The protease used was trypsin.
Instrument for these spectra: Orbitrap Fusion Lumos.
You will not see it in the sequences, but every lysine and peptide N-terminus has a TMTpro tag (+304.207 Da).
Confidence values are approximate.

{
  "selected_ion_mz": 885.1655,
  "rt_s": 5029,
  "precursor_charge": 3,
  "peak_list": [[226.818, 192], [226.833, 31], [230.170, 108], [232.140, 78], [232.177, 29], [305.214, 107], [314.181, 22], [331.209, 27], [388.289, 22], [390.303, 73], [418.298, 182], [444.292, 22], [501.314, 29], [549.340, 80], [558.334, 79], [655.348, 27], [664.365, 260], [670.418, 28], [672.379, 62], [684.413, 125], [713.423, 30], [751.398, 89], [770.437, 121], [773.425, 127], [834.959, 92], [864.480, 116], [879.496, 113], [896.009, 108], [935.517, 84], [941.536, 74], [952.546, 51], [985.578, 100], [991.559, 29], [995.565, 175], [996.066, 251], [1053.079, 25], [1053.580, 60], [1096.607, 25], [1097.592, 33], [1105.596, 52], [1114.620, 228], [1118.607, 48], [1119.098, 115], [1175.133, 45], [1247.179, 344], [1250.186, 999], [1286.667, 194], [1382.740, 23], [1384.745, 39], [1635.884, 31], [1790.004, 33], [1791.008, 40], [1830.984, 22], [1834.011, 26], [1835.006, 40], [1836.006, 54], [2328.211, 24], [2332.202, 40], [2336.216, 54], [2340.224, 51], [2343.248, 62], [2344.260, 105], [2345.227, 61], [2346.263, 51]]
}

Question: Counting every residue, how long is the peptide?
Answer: It has 20 residues.

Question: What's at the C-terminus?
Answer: Arginine (R)

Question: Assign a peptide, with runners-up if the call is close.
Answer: LMDSIAKGDEVLTNGGLVGR
Certainty: confident

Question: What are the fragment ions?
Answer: 232.140 [y2] | 305.214 [intact tag] | 314.181 [y3-NH3] | 331.209 [y3] | 390.303 [a1] | 418.298 [b1] | 444.292 [y4] | 501.314 [y5] | 549.340 [b2] | 558.334 [y6] | 655.348 [y7-NH3] | 664.365 [b3] | 672.379 [y7] | 684.413 [b7²⁺] | 751.398 [b4] | 770.437 [b9²⁺] | 773.425 [y8] | 834.959 [b10²⁺] | 864.480 [b5] | 879.496 [precursor-NH3³⁺] | 935.517 [b6] | 985.578 [y10] | 991.559 [b13²⁺] | 995.565 [y17²⁺] | 996.066 [y17²⁺ isotope] | 1053.079 [y18²⁺] | 1053.580 [y18²⁺ isotope] | 1096.607 [y11-H2O] | 1097.592 [y11-NH3] | 1105.596 [b16²⁺] | 1114.620 [y11] | 1118.607 [y19²⁺] | 1286.667 [y13] | 1790.004 [y15] | 1791.008 [y15 isotope]